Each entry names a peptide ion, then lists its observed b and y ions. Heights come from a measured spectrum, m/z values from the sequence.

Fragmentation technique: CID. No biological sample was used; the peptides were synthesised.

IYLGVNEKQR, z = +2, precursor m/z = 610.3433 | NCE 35
<pre>
277.1547|0.21 "b_2"
303.1775|0.06 "y_2"
337.6826|0.03 "y_5++"
387.2169|0.02 "y_6++"
390.2387|0.04 "b_3"
415.7276|0.17 "y_7++"
431.2725|0.13 "y_3"
447.2602|0.03 "b_4"
472.2696|1.00 "y_8++"
546.3286|0.05 "b_5"
553.8013|0.42 "y_9++"
560.3151|0.07 "y_4"
660.3715|0.02 "b_6"
674.3580|0.32 "y_5"
773.4265|0.11 "y_6"
789.4141|0.04 "b_7"
830.4479|0.66 "y_7"
917.5091|0.03 "b_8"
943.5320|0.45 "y_8"
1045.5676|0.05 "b_9"
1106.5953|0.02 "y_9"
</pre>

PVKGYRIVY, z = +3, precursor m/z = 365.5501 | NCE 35
<pre>
182.0812|0.42 "y_1"
197.1284|0.09 "b_2"
281.1496|0.04 "y_2"
325.2234|0.02 "b_3"
351.2083|0.10 "b_6++"
357.2027|0.03 "y_5++"
394.2336|0.10 "y_3"
407.7503|0.17 "b_7++"
449.7609|0.07 "y_7++"
457.2845|1.00 "b_8++"
499.2951|0.22 "y_8++"
770.4196|0.03 "y_6"
</pre>

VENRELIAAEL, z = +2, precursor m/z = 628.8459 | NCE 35
<pre>
261.1445|0.09 "y_2"
314.6561|0.02 "b_5++"
332.1816|0.06 "y_3"
403.2187|0.14 "y_4"
463.2587|0.05 "b_8++"
499.2623|0.26 "b_4"
516.3028|0.07 "y_5"
563.2986|1.00 "b_10++"
741.3890|0.12 "b_6"
854.4730|0.46 "b_7"
925.5101|0.25 "b_8"
996.5472|0.37 "b_9"
1028.5735|0.02 "y_9"
1125.5898|0.04 "b_10"
</pre>

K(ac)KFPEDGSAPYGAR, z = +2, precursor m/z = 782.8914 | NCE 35
<pre>
299.2078|0.16 "b_2"
446.2762|0.40 "b_3"
447.2092|0.04 "y_9++"
466.2408|0.01 "y_4"
543.3289|0.02 "b_4"
560.2569|0.02 "y_11++"
563.2936|0.13 "y_5"
634.3307|0.11 "y_6"
672.3715|0.04 "b_5"
697.8386|0.07 "y_13++"
721.3628|0.03 "y_7"
778.3842|0.17 "y_8"
893.4112|0.08 "y_9"
931.4520|0.02 "b_8"
1002.4891|0.08 "b_9"
1022.4537|0.03 "y_10"
1119.5065|1.00 "y_11"
1262.6052|0.01 "b_11"
1266.5750|0.50 "y_12"
1390.6637|0.02 "b_13"
</pre>

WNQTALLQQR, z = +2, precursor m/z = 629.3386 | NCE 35
<pre>
301.1295|0.19 "b_2"
303.1775|0.20 "y_2"
415.2481|0.04 "y_7++"
429.1881|0.15 "b_3"
431.2361|0.56 "y_3"
479.2774|0.31 "y_8++"
530.2358|0.17 "b_4"
536.2989|0.17 "y_9++"
544.3202|0.72 "y_4"
601.2729|1.00 "b_5"
657.4042|0.56 "y_5"
714.3569|0.19 "b_6"
728.4413|0.41 "y_6"
827.4410|0.20 "b_7"
829.4890|0.48 "y_7"
955.4996|0.15 "b_8"
957.5476|0.48 "y_8"
1071.5906|0.06 "y_9"
1083.5582|0.07 "b_9"
</pre>

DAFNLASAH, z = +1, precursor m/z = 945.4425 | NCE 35
<pre>
314.1459|0.33 "y_3"
334.1397|0.02 "b_3"
385.1830|0.39 "y_4"
448.1827|0.07 "b_4"
498.2671|0.33 "y_5"
561.2667|0.33 "b_5"
612.3100|0.39 "y_6"
632.3038|0.46 "b_6"
719.3359|0.33 "b_7"
759.3784|0.26 "y_7"
790.3730|1.00 "b_8"
830.4155|0.87 "y_8"
</pre>

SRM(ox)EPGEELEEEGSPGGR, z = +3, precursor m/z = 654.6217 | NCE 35
<pre>
289.1619|0.03 "y_3"
386.2146|0.61 "y_4"
394.6803|0.02 "y_8++"
402.1713|0.02 "b_7++"
459.2016|0.02 "y_9++"
466.6925|0.05 "b_8++"
473.2467|0.26 "y_5"
515.7437|0.04 "y_10++"
520.2184|0.09 "b_4"
523.2346|0.26 "b_9++"
530.2681|0.70 "y_6"
580.2650|0.03 "y_11++"
587.7559|0.52 "b_10++"
659.3107|0.01 "y_7"
716.7985|1.00 "b_12++"
721.8234|0.06 "y_14++"
745.3092|0.40 "b_13++"
788.3533|0.69 "y_8"
803.3352|0.06 "b_7"
837.3516|0.02 "b_15++"
865.8623|0.03 "b_16++"
894.3730|0.02 "b_17++"
917.3959|0.11 "y_9"
932.3778|0.08 "b_8"
1030.4800|0.01 "y_10"
1045.4619|0.09 "b_9"
1174.5045|0.07 "b_10"
</pre>

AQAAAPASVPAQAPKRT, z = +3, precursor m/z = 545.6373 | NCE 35
<pre>
200.1030|0.08 "b_2"
271.1401|0.06 "b_3"
342.1772|0.04 "b_4"
413.2143|0.12 "b_5"
484.2878|0.02 "y_9++"
510.2671|0.03 "b_6"
527.8038|0.04 "y_10++"
563.3224|0.02 "y_11++"
581.3042|0.01 "b_7"
611.8488|0.50 "y_12++"
647.3673|0.33 "y_13++"
682.8859|0.34 "y_14++"
718.4044|1.00 "y_15++"
868.4999|0.01 "y_8"
</pre>

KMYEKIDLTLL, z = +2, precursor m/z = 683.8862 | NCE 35
<pre>
245.1860|0.08 "y_2"
260.1427|0.03 "b_2"
340.6754|0.03 "b_5++"
346.2336|0.01 "y_3"
397.2175|0.01 "b_6++"
408.2655|0.01 "y_7++"
423.2061|0.05 "b_3"
454.7310|0.05 "b_7++"
459.3177|0.04 "y_4"
511.2730|0.10 "b_8++"
552.2487|0.54 "b_4"
554.3184|0.07 "y_9++"
561.7968|0.42 "b_9++"
574.3447|0.04 "y_5"
618.3389|1.00 "b_10++"
619.8387|0.02 "y_10++"
793.4277|0.12 "b_6"
815.5237|0.06 "y_7"
908.4546|0.15 "b_7"
944.5663|0.04 "y_8"
1021.5387|0.13 "b_8"
1107.6296|0.20 "y_9"
1122.5863|0.20 "b_9"
1235.6704|0.02 "b_10"
1238.6700|0.18 "y_10"
</pre>

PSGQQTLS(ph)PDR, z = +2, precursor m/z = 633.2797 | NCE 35
<pre>
370.1721|0.02 "b_4"
387.1987|0.05 "y_3"
498.2307|0.02 "b_5"
541.2373|0.01 "y_9++"
554.1970|0.05 "y_4"
584.7534|1.00 "y_10++"
599.2784|0.01 "b_6"
712.3624|0.02 "b_7"
768.3287|0.02 "y_6"
879.3608|0.01 "b_8"
1081.4674|0.01 "y_9"
1091.4406|0.01 "b_10"
</pre>

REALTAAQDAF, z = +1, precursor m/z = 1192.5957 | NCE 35
<pre>
713.3940|0.02 "b_7"
841.4526|0.03 "b_8"
956.4796|1.00 "b_9"
1027.5167|0.06 "b_10"
</pre>

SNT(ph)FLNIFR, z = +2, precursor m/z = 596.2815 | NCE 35
<pre>
175.1190|0.05 "y_1"
202.0822|0.12 "b_2"
322.1874|0.54 "y_2"
331.7029|0.01 "y_5++"
383.0963|0.10 "b_3"
405.2371|0.03 "y_6++"
435.2714|0.31 "y_3"
495.7440|0.08 "y_7++"
530.1647|0.18 "b_4"
549.3143|1.00 "y_4"
552.7655|0.16 "y_8++"
643.2487|0.10 "b_5"
662.3984|0.75 "y_5"
757.2916|0.08 "b_6"
809.4669|0.31 "y_6"
870.3757|0.15 "b_7"
990.4808|0.15 "y_7"
1017.4442|0.09 "b_8"
</pre>

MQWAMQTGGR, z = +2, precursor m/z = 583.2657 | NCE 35
<pre>
232.1404|0.03 "y_2"
260.1064|0.31 "b_2"
289.1619|0.06 "y_3"
390.2096|0.15 "y_4"
446.1856|0.16 "b_3"
453.7162|0.06 "y_8++"
517.2228|0.21 "b_4"
518.2681|0.24 "y_5"
648.2632|0.08 "b_5"
649.3086|0.31 "y_6"
720.3458|0.38 "y_7"
776.3218|0.07 "b_6"
877.3695|0.04 "b_7"
906.4250|1.00 "y_8"
934.3910|0.01 "b_8"
991.4124|0.01 "b_9"
1034.4836|0.02 "y_9"
</pre>